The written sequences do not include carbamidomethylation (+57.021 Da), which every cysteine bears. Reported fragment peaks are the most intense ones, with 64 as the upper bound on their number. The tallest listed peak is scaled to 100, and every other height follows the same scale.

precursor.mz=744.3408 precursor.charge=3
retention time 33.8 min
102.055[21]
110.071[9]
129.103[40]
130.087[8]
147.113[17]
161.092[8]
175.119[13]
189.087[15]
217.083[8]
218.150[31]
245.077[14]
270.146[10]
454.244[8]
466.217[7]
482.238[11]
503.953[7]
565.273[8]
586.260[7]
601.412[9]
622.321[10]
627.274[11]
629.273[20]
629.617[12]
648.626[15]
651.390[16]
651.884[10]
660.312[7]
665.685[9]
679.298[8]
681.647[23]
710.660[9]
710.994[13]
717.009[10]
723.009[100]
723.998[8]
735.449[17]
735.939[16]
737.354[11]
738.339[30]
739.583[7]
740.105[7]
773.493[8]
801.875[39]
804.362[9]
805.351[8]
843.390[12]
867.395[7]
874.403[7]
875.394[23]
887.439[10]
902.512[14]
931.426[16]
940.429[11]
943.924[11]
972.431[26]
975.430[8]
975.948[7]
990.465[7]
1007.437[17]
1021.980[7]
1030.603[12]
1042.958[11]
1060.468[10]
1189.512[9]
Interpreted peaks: {"147.113": "y1", "218.150": "y2", "622.321": "y5", "737.354": "y6", "874.403": "y7", "931.426": "y8", "466.217": "y8^2+", "1060.468": "y9", "1189.512": "y10", "801.875": "y14^2+", "875.394": "y15^2+", "943.924": "y16^2+", "972.431": "y17^2+", "648.626": "y17^3+", "681.647": "y18^3+", "710.660": "y19^3+", "189.087": "b2", "482.238": "b5", "629.273": "b6", "805.351": "b15^2+", "1007.437": "b18^2+", "1042.958": "b19^2+", "129.103": "y1-H2O", "130.087": "y1-NH3", "586.260": "y10-H2O^2+", "843.390": "y15-CH4SO^2+", "940.429": "y17-CH4SO^2+", "270.146": "b3-H2O", "565.273": "b6-CH4SO", "161.092": "a2", "454.244": "a5", "723.009": "p-CH4SO^3+", "738.339": "p-H2O^3+", "102.055": "immonium E", "110.071": "immonium H", "710.994": "y19^3+ 13C"}
Rank 1: TSVGHM[Oxidation]PSTKEEGHDFQEAK, probability 0.99
Mods: oxidation on M6 | Precursor error: +2.0 ppm | Backbone bonds with an ion: 14 of 19 | Measured neutral mass: 2230.001 Da | Peptide ends: one end was not made by the enzyme | Order taken from the database: P7-K10, F16-E18

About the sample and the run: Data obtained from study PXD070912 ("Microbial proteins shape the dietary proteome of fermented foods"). Enzyme used for proteolysis: trypsin. Acquired on Orbitrap Exploris 480 with HCD.